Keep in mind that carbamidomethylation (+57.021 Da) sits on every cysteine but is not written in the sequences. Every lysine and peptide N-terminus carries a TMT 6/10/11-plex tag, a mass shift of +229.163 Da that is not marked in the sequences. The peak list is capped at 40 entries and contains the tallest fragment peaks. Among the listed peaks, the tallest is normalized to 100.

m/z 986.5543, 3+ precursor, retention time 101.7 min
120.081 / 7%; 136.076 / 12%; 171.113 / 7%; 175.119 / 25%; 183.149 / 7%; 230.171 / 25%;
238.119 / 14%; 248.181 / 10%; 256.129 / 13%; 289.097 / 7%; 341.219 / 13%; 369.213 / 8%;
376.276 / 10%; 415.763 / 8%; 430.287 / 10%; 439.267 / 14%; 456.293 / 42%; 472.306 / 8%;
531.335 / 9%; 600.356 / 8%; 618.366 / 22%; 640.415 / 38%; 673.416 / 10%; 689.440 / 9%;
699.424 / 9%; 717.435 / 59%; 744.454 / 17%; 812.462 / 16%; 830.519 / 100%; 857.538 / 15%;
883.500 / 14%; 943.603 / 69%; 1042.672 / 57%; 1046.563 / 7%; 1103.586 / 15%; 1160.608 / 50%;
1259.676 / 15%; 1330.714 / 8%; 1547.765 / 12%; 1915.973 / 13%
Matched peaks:
175.12,y1 +R
456.29,y4 +PLA
640.42,y6 +AL
812.46,y8 +GD
883.50,y9 +A
1046.56,y10 +Y
1103.59,y11 +G
1160.61,y12 +G
1259.68,y13 +V
1330.71,y14 +A
1547.77,y16 +GC
1915.97,y20
430.29,b2 +SL
531.34,b3 +T
618.37,b4 +S
717.44,b5 +V
830.52,b6 +L
943.60,b7 +I
1042.67,b8 +V
439.27,y4-NH3
600.36,b4-H2O
699.42,b5-H2O
689.44,a5
171.11,int GI
238.12,int PTG-H2O
256.13,int PTG
289.10,int GCA
369.21,int PTGI
136.08,immonium Y
230.17,whole tag
Candidates: {"SLTSVLIVPTGIGCAVGGYAGDALPLAR": "very strong"}
Modifications: only the fixed ones | Calculated monoisotopic mass: 2956.6259 Da | Matched intensity: 87% | Cleavages seen: 18 of 27 | Protein's organism: Synechococcus sp.

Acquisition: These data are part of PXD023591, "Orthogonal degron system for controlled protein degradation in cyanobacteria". The sample was sourced from Synechococcus elongatus PCC 7942 = FACHB-805. Acetone precipitation, TFE-assisted reduction/alkylation, trypsin/LysC digestion, C18 StageTip cleanup, TMT labelling and pooling; nanoLC C18 125-min gradient on Q Exactive HF-X, top-15 HCD DDA. The sample: strain: PCC 7942; method: TMT labelling, nanoLC-MS/MS Q Exactive HF-X, HCD DDA; mixed conditions: uninduced, 2 h induced, 4 h induced degron system (3 replicates each). The enzyme used for digestion was trypsin.